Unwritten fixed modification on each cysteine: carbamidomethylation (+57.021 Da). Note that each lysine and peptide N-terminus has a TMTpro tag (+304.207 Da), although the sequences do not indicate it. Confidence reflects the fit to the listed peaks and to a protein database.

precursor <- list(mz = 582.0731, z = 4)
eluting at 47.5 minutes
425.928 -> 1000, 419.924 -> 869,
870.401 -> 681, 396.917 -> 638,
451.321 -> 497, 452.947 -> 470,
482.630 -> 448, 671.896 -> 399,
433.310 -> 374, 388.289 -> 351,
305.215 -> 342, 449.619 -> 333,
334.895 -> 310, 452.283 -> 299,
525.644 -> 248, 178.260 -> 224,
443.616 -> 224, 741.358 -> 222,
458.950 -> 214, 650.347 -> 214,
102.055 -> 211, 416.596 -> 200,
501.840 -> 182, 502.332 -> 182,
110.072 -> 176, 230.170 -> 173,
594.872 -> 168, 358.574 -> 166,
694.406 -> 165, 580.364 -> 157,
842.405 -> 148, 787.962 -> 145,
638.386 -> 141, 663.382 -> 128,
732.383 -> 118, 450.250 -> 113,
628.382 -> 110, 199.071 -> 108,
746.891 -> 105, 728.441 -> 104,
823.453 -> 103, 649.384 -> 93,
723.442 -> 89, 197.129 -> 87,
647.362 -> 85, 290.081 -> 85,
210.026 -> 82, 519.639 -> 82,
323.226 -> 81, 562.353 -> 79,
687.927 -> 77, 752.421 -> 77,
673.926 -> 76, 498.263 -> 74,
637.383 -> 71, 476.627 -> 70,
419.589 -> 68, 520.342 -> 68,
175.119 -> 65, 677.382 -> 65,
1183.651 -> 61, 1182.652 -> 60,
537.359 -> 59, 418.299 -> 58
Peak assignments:
- 451.321: y1
- 580.364: y2
- 694.406: y3
- 823.453: y4
- 628.382: y5^2
- 671.896: y6^2
- 728.441: y7^2
- 452.283: b1
- 741.358: b3
- 870.401: b4
- 433.310: y1-18
- 562.353: y2-18
- 677.382: y3-17
- 663.382: y6-17^2
- 842.405: a4
- 649.384: SKE internal
- 102.055: imm. E
- 305.215: whole tag
Peptide: FECEISKENEK
Confidence in the match: 99%
Elemental formula: C83[13C]21H168N18[15N]6O32S | Mass error: +5.5 ppm | Matched intensity: 32% | Protein match: Titin (Ttn, A2ASS6) | Neutral mass: 2324.263 Da | Stretches of unproven order: E2-C3

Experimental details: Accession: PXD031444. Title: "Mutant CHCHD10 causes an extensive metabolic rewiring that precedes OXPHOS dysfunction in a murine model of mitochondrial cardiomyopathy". The sample originates from Mus musculus. Experimental condition: material: heart. Protein cleavage by trypsin. Which instrument and fragmentation? Orbitrap Fusion Lumos and HCD.